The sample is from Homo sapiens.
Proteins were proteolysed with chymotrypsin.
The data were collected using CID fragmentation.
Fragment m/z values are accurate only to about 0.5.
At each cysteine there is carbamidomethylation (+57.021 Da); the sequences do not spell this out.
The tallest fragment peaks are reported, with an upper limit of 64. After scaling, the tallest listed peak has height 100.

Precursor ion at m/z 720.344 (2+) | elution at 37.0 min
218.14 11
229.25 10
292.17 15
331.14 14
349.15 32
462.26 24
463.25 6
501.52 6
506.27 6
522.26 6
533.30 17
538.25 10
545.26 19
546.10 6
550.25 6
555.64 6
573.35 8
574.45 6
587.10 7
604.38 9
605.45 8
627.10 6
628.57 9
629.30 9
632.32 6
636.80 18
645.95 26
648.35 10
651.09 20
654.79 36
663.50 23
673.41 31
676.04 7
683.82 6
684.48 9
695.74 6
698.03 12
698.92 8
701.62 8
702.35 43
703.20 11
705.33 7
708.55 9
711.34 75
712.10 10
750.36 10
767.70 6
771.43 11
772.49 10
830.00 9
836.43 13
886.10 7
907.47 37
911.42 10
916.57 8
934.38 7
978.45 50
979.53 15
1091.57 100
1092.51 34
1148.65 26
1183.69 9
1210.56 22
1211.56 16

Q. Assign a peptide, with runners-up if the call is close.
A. SRSTSESTAALGCL
Match confidence: secure, 99%

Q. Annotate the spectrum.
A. 292.17: y2+ | 349.15: y3+ | 462.26: y4+ | 533.30: y5+ | 604.38: y6+ | 705.33: y7+ | 648.35: b6+ | 836.43: b8+ | 907.47: b9+ | 978.45: b10+ | 1091.57: b11+ | 1148.65: b12+ | 654.79: b13++ | 331.14: b3+ or y3-H2O+ | 711.34: precursor-H2O++ | 463.25: y4+ isotope | 979.53: b10+ isotope | 1092.51: b11+ isotope

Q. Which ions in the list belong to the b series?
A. b6, b8, b9, b10, b11, b12 and b13.

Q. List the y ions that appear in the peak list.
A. y2, y3, y4, y5, y6 and y7.

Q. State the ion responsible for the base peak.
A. Identity of m/z 1091.57: b11+ - the first 11 residues (SRSTSESTAAL), charge 1+.

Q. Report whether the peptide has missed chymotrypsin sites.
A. Cleavage did not occur after L11; the total is 1.